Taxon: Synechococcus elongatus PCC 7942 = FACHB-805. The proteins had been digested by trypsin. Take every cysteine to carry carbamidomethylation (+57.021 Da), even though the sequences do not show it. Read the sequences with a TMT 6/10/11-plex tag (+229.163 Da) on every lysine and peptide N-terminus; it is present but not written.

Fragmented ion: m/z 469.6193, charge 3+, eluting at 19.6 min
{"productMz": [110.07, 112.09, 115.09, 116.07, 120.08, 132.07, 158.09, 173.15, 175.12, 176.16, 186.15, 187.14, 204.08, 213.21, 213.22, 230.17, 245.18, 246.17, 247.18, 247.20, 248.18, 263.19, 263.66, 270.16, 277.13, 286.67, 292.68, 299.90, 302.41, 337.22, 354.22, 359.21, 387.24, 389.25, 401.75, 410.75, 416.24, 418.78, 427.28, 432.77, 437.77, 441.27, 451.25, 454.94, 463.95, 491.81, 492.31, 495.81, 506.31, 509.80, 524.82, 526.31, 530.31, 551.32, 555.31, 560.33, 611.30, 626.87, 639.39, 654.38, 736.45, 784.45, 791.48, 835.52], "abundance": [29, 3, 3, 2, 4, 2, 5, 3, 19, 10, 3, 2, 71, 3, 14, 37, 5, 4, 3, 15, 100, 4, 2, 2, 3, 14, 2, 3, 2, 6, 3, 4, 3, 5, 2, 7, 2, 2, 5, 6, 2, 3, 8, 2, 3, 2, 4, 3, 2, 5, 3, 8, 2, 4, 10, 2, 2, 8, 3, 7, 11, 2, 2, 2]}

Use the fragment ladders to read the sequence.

The precursor ion (m/z 469.6193, charge 3+) has a neutral mass of 1405.836 Da.

y-ion series, C-terminus onward, starting at 19.018 (water plus a proton):
y1 175.12: +156.10 = R
y3 389.25: +214.13 = possibly L/I + T (order not shown)
y4 526.31: +137.06 = H
y5 639.39: +113.08 = L/I
y6 736.45: +97.06 = P
y7 835.52: +99.07 = V
Step from the last y ion to MH+: 571.32 = a stretch of undetermined residues

Beginning at a proton (1.007), read the b ions from the N-terminus:
b1 359.21: +358.20 = E with the terminal +229.16
b2 416.24: +57.03 = G

Between the cleavages of b 416.24 and y 835.52, by the precursor mass: 156.09 = R

From these steps alone: EGRVPLH{214.13}R. Leu and Ile weigh the same, so both are written L.

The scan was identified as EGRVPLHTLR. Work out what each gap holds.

- TL: calculated 214.132, observed 214.13
Calculated mass 1405.836 Da; observed 1405.836 Da.

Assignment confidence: 0.99
Fragment ions: 110.07 is imm. H | 112.09 is imm. R-NH3 | 158.09 is y1-NH3+ | 175.12 is y1+ | 230.17 is cleaved tag | 263.66 is y4++ | 286.67 is b3++ | 359.21 is b1+ | 389.25 is y3+ | 416.24 is b2+ | 441.27 is b6++ | 463.95 is p-NH3+++ | 509.80 is b7++ | 524.82 is y9++ | 526.31 is y4+ | 551.32 is b8-H2O++ | 555.31 is b3-NH3+ | 560.33 is b8++ | 639.39 is y5+ | 654.38 is b4-NH3+ | 736.45 is y6+ | 835.52 is y7+